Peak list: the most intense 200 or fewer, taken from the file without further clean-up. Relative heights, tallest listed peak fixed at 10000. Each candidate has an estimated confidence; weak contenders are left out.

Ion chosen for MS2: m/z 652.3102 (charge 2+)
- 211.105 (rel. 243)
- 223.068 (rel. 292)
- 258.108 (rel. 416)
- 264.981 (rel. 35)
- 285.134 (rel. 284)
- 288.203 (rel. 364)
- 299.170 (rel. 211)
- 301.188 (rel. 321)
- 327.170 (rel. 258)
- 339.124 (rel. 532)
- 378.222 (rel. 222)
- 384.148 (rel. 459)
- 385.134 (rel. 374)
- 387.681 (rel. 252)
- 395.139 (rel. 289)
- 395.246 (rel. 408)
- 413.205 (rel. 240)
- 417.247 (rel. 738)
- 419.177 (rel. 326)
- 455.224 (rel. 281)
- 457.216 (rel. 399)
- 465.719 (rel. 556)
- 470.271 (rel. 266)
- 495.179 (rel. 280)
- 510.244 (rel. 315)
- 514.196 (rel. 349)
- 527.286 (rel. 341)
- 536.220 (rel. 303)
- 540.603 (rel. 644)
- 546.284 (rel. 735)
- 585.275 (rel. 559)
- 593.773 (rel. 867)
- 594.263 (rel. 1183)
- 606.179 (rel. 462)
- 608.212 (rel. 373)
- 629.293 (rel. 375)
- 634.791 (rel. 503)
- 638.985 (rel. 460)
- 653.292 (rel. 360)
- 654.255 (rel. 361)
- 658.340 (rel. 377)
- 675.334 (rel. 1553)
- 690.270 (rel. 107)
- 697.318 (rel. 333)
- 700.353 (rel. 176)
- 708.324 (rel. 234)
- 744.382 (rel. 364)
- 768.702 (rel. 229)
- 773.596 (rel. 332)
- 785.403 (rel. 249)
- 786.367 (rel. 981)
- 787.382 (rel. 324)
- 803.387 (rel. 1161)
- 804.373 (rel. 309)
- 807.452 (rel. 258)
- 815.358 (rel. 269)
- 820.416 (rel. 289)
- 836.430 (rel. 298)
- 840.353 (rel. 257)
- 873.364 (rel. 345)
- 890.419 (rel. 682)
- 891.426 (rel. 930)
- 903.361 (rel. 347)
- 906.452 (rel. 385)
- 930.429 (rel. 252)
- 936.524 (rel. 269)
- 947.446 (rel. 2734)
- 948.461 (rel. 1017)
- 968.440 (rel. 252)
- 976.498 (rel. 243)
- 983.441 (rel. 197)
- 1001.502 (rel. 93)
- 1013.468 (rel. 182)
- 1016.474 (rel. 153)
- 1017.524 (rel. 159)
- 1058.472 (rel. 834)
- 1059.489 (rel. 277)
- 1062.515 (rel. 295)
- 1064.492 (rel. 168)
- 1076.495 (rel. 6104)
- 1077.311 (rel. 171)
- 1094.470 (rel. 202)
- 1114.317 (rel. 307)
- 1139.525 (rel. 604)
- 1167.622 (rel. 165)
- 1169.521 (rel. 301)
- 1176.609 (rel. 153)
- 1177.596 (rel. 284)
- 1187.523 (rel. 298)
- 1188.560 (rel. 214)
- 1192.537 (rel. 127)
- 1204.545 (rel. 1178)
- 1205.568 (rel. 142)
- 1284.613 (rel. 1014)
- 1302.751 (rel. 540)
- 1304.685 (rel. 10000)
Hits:
* VQEGSQEEELR (99%)
Mods: none
Precursor error: +0.5 ppm
Share of listed intensity explained: 37%
Organism: Homo sapiens
Precursor neutral mass: 1302.606 Da
Stretches of unproven order: L10-R11
Peak labels:
y2+ +LR	288.203
y3+ +E	417.247
y4+ +E	546.284
y5+ +E	675.334
y6+ +Q	803.387
y7+ +S	890.419
y8+ +G	947.446
y9+ +E	1076.495
y10+ +Q	1204.545
b6+	629.293
y6-NH3+	786.367
y8-NH3+	930.429
y8-NH3++	465.719
y9-H2O+	1058.472
y10-NH3+	1187.523
y10-H2O++	593.773
y10-NH3++	594.263
b2-NH3+	211.105

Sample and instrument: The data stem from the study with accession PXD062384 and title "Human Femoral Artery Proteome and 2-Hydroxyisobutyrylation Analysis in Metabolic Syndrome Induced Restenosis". Sample from Homo sapiens. Digestion was done with trypsin. Mass spectrometer used: timsTOF Pro. The software merged each recognised isotope cluster into one peak at charge 1.